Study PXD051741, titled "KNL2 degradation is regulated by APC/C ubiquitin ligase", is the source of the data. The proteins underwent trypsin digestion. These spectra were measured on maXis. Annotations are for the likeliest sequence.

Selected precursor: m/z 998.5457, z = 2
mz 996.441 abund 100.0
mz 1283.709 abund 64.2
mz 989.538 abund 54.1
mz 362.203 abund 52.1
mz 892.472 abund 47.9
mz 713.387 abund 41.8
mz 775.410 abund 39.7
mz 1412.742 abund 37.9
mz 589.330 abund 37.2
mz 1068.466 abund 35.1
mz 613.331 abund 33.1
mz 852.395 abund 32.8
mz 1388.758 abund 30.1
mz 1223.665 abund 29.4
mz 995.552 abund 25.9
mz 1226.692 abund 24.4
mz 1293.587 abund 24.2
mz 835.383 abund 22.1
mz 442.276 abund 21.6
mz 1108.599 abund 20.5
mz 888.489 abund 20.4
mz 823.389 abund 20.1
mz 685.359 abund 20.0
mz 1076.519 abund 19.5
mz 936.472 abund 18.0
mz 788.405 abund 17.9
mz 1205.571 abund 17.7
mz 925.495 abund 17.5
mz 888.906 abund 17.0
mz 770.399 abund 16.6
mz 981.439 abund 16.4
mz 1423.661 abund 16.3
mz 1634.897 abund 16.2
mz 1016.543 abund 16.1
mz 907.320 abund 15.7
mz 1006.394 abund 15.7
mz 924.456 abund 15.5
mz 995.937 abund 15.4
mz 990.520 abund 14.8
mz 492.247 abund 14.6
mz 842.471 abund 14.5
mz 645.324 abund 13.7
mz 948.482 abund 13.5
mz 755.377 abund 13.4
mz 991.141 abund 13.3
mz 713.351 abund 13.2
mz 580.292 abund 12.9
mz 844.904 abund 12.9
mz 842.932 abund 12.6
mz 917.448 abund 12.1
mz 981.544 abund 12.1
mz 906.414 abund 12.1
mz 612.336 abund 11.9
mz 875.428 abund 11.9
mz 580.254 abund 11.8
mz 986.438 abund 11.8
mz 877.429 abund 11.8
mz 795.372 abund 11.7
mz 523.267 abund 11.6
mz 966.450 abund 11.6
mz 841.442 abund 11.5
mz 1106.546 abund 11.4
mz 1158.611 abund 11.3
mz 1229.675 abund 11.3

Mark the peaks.
362.20	y3
589.33	y5
775.41	y6
888.49	y7
1016.54	y8
1226.69	y10
1283.71	y11
1412.74	y12
842.93	y15(2+)
892.47	y16(2+)
713.39	b7
770.40	b8
1108.60	b11
1634.90	b15
989.54	precursor-18(2+)

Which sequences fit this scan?
* VLVGSQEGPLQLWNINTK (confidence 99%)

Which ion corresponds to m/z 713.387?
The m/z 713.387 peak is b7, meaning the first 7 residues (VLVGSQE), charge 1+.

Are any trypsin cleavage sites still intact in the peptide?
The peptide contains none.

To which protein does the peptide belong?
Putative WD-repeat membrane protein (T1J1.5, Q9ZPH3), residues 161 to 178 (other genes whose proteins hold it: 4).

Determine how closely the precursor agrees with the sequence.
The error is -1.0 ppm relative to the theoretical m/z of 998.5467.